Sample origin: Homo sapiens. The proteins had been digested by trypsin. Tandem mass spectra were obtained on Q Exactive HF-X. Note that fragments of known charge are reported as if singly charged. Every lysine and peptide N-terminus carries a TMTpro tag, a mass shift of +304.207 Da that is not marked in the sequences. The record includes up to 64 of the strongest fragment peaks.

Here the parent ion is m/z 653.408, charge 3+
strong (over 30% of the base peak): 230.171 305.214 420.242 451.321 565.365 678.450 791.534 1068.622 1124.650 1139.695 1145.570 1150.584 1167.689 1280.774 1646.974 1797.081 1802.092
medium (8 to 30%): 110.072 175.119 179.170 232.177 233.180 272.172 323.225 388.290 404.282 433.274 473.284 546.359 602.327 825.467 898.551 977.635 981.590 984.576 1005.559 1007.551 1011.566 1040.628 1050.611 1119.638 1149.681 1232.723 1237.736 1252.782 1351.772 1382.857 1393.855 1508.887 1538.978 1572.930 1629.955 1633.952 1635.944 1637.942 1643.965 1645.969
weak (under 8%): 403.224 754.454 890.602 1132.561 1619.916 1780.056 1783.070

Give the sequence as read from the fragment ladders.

Given a precursor m/z of 653.408 and a charge of 3+, the neutral mass equals 1957.202 Da.

In the y series, reading runs from the C-terminus and begins at water plus a proton (19.018):
y1 451.321: +432.303 = K(+304.21)
y2 565.365: +114.044 = N
y3 678.450: +113.085 = L/I
y4 791.534: +113.084 = L/I
y5 890.602: +99.068 = V
y6 977.635: +87.033 = S
y8 1538.978: +561.343 = a gap, perhaps E + K(+304.21)
From the last y ion up to MH+: 419.23 = D with the terminal +304.21

b series read N-terminus first; origin at a proton (1.007):
b1 420.242: +419.235 = D with the terminal +304.21
b3 981.590: +561.348 = a gap, perhaps E + K(+304.21)
b4 1068.622: +87.032 = S
b5 1167.689: +99.067 = V
b6 1280.774: +113.085 = L/I
b7 1393.855: +113.081 = L/I
Going from the last b ion to the whole peptide (MH+ minus water): 546.34 = a gap, perhaps K(+304.21) + N

From these steps alone: D[gap 561.348]SVLLNK. Each L may be isoleucine.

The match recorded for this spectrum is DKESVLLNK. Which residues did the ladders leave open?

- K[TMTpro]E: calculated 561.345, observed 561.348
Its calculated mass is 1957.203 Da, and the precursor gives 1957.202.

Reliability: 0.99
Peak identities: 451.32: y1 | 565.37: y2 | 678.45: y3 | 791.53: y4 | 890.60: y5 | 977.64: y6 | 1538.98: y8 | 420.24: b1 | 981.59: b3 | 1068.62: b4 | 1167.69: b5 | 1280.77: b6 | 1393.86: b7 | 754.45: b8++ | 1050.61: b4-H2O | 1149.68: b5-H2O | 1040.63: a4 | 1139.70: a5 | 1252.78: a6 | 305.21: whole tag